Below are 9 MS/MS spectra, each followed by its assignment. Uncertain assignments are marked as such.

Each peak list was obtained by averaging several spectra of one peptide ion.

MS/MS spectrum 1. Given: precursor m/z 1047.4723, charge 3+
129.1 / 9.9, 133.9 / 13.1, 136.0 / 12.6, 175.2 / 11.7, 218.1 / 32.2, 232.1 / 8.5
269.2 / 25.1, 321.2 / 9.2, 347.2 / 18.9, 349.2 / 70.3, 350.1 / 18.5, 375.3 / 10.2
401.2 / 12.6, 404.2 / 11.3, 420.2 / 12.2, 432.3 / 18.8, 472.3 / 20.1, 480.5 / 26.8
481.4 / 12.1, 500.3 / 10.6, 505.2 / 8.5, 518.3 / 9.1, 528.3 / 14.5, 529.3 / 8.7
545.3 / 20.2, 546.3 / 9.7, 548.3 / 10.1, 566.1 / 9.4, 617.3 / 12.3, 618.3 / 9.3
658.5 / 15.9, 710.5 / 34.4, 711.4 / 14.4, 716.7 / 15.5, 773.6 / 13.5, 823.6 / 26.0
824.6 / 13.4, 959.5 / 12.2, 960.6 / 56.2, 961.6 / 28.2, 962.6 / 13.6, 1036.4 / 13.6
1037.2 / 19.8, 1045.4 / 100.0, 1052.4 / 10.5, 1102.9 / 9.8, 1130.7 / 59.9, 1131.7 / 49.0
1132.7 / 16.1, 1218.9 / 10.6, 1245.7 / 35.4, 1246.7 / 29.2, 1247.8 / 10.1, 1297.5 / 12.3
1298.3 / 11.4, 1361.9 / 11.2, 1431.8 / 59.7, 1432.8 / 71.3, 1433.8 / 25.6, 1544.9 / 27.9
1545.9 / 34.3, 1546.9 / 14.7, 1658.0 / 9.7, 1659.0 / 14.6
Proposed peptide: C[Carbamidomethyl]GMAGASAC[Carbamidomethyl]ADPGNYLIWDGIHLTEAAYR
Certainty: 0.99
Peaks accounted for: y1 at 175.2 | y4 at 480.5 | y6 at 710.5 | y7 at 823.6 | y8 at 960.6 | y10 at 1130.7 | y10 2+ at 566.1 | y11 at 1245.7 | y12 at 1431.8 | y12 2+ at 716.7 | y13 at 1544.9 | y14 at 1658.0 | y18 2+ at 1045.4 | y19 2+ at 1102.9 | y23 2+ at 1297.5 | b2 at 218.1 | b3 at 349.2 | b4 at 420.2 | b6 at 548.3 | b11 at 1052.4 | b7-H2O at 617.3 | a3 or y2-NH3 at 321.2 | b3 13C at 350.1 | y6 13C at 711.4 | y7 13C at 824.6 | y8 13C at 961.6 | y10 13C at 1131.7 | y11 13C at 1246.7

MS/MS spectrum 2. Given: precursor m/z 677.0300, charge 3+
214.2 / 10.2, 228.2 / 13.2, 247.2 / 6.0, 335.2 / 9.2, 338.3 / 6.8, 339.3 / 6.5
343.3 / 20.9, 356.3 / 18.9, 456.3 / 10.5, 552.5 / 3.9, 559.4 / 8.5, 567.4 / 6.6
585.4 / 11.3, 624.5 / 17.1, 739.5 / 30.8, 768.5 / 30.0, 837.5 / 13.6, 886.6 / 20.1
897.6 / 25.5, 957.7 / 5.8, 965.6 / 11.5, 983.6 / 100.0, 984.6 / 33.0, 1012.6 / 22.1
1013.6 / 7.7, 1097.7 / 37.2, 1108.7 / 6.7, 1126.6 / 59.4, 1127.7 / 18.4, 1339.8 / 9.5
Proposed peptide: AYTQILEINPFDQIVHK
Certainty: 0.90
Peaks accounted for: y5 at 624.5 | y6 at 739.5 | y7 at 886.6 | y8 at 983.6 | y9 at 1097.7 | y11 at 1339.8 | y8-H2O at 965.6 | b5-H2O at 559.4 | y8 13C at 984.6

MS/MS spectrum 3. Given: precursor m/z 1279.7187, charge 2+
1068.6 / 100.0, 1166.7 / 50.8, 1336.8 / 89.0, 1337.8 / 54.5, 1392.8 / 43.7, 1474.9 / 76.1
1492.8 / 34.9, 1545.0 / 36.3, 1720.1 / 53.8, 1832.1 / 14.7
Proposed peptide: EVAADVAALSSAHGLVPGLAVVIVGSR
Certainty: 0.60
Peaks accounted for: y12 at 1166.7 | y14 at 1336.8 | y16 at 1545.0 | y19 at 1832.1 | b15 at 1392.8 | y14 13C at 1337.8

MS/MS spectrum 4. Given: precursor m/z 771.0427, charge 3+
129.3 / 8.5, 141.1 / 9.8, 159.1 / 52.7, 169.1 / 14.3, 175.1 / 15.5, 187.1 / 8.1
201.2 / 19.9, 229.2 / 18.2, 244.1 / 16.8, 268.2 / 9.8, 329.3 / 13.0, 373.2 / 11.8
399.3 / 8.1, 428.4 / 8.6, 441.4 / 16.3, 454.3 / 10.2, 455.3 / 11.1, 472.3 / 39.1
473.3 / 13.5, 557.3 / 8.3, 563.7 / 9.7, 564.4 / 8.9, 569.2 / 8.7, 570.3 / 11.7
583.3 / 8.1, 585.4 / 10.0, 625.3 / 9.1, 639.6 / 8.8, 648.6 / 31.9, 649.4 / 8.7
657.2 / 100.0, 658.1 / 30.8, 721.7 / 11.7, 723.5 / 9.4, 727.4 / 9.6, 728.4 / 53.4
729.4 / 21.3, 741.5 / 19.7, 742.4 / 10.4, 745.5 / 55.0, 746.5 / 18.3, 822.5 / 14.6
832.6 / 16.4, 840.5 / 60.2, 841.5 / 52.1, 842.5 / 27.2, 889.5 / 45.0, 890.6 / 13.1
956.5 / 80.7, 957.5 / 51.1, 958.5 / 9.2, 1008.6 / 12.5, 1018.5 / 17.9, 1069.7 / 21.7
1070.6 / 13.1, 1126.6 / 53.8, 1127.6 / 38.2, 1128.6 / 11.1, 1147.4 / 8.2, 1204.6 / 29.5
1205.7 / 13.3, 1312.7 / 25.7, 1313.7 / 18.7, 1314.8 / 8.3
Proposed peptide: C[Carbamidomethyl]GHTLTAVPAVGEEGSPGYVGPR
Certainty: 0.99
Peaks accounted for: y1 at 175.1 | y3 at 329.3 | y4 at 428.4 | y6 at 648.6 | y7 at 745.5 | y9 at 889.5 | y10 at 1018.5 | y12 at 1204.6 | b5 at 569.2 | b7 at 741.5 | b8 at 840.5 | b10 at 1008.6 | y7-NH3 at 728.4 | b7-H2O at 723.5 | b8-H2O at 822.5 | y7-H2O or y15-H2O 2+ at 727.4 | b17 2+ or y8 at 832.6 | y6 13C at 649.4 | y7-NH3 13C at 729.4 | b7 13C at 742.4 | y7 13C at 746.5 | y9 13C at 890.6 | y12 13C at 1205.7

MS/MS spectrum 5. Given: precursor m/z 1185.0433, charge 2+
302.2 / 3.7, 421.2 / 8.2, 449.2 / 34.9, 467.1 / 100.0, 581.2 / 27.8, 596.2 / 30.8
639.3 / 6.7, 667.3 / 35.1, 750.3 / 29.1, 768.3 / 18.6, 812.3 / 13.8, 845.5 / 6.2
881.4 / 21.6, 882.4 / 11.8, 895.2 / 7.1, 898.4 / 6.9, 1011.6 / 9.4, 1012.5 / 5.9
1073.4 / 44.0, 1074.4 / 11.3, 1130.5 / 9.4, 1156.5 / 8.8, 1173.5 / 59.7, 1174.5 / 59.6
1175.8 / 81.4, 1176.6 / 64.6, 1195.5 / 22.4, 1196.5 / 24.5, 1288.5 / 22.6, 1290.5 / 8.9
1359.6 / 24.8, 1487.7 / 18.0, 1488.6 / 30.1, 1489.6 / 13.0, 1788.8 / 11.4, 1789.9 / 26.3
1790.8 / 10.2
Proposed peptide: AEEHLSTLQ[Deamidated]ADTPYSEFHHR
Certainty: 0.99
Organism: Zea mays
Peaks accounted for: y3 at 449.2 | y4 at 596.2 | y6 at 812.3 | y9 at 1173.5 | y10 at 1288.5 | y11 at 1359.6 | y12 at 1488.6 | y15 at 1789.9 | y15 2+ at 895.2 | b4 at 467.1 | b6 at 667.3 | b7 at 768.3 | b8 at 881.4 | b11 at 1196.5 | y9-NH3 at 1156.5 | y17-H2O 2+ at 1011.6 | b7-H2O at 750.3 | a3 at 302.2 | a6 at 639.3 | precursor-H2O 2+ at 1175.8 | b8 13C at 882.4 | y12 13C at 1489.6 | y15 13C at 1790.8

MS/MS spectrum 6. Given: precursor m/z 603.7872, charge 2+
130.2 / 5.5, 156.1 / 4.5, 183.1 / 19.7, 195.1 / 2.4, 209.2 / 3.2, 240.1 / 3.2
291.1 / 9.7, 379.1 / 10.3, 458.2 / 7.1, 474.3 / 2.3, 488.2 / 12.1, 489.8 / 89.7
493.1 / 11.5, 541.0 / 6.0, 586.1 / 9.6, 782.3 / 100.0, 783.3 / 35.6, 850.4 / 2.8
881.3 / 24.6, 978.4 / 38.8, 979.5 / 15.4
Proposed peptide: EVPVASMDSSGK
Certainty: 0.90
Peaks accounted for: y3 at 291.1 | y5 at 493.1 | y8 at 782.3 | y9 at 881.3 | y10 at 978.4 | y10 2+ at 489.8 | y8 13C at 783.3 | y10 13C at 979.5

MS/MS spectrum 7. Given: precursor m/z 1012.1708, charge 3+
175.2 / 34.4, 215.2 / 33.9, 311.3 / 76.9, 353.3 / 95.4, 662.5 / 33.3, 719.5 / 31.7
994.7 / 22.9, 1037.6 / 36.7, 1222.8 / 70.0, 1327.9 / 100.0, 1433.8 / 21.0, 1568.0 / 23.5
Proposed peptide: APAAIMYN[Deamidated]ILGEDEGEAGFFLAHQLISR
Certainty: 0.35
Runners-up: APAAIMYNILGEDEGEAGFFLAHQ[Deamidated]LISR [0.25]
Peaks accounted for, assuming the first: y1 at 175.2 | y26 2+ at 1433.8 | b4 at 311.3

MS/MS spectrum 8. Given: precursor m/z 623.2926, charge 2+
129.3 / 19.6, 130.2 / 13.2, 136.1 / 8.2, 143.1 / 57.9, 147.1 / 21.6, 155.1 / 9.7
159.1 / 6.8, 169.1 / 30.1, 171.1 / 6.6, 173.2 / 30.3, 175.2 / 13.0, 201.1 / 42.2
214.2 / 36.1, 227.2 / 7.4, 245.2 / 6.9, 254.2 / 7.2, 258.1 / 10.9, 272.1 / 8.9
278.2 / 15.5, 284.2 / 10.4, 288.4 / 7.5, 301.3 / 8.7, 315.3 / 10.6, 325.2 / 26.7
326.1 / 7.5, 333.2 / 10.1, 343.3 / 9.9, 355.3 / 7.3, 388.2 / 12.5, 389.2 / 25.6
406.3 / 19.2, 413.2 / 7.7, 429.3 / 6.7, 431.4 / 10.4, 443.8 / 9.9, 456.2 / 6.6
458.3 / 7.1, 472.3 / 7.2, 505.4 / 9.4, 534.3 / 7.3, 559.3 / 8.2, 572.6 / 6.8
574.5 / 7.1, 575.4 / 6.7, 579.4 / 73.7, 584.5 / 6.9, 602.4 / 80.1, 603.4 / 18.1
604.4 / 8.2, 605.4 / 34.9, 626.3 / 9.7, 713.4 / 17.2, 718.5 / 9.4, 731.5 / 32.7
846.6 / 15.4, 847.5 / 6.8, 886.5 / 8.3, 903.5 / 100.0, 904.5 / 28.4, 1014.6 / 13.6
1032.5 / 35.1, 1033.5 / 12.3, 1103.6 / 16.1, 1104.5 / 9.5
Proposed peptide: AAAEGDEPVQMK
Certainty: 0.99
Peaks accounted for: y1 at 147.1 | y2 at 278.2 | y3 at 406.3 | y4 at 505.4 | y5 at 602.4 | y6 at 731.5 | y7 at 846.6 | y8 at 903.5 | y9 at 1032.5 | y10 at 1103.6 | b2 at 143.1 | b3 at 214.2 | b4 at 343.3 | y1-H2O at 129.3 | y3-H2O at 388.2 | y3-NH3 at 389.2 | y5-H2O at 584.5 | y6-H2O at 713.4 | y8-NH3 at 886.5 | y9-H2O at 1014.6 | b4-H2O at 325.2 | b7-H2O at 626.3 | a4 at 315.3 | y5 13C at 603.4 | y7 13C at 847.5 | y8 13C at 904.5 | y9 13C at 1033.5 | y10 13C at 1104.5

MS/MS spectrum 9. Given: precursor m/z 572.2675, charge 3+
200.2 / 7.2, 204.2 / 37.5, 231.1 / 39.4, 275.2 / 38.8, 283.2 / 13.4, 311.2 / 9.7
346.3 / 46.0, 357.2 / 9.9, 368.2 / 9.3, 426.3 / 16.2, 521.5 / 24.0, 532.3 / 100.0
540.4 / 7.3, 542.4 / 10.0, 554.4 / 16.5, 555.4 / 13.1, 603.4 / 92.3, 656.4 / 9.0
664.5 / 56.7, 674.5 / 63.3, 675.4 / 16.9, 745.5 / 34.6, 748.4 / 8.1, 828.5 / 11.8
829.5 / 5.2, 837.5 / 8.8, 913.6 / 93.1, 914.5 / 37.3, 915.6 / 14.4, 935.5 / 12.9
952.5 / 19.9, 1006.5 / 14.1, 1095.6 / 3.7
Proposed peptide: EEENGDKPAAAAADAAGK
Certainty: 0.99
Peaks accounted for: y2 at 204.2 | y3 at 275.2 | y4 at 346.3 | y6 at 532.3 | y7 at 603.4 | y8 at 674.5 | y9 at 745.5 | y11 at 913.6 | y15 2+ at 664.5 | y8-H2O at 656.4 | b9-H2O at 952.5 | b11-NH3 at 1095.6 | a2 at 231.1 | y12 2+ or b10 2+ at 521.5 | y8 13C at 675.4 | y11 13C at 914.5

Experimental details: Species of origin: Zea mays. Fragmented using HCD. Fragments were measured at unit resolution, so match them within 0.5 m/z.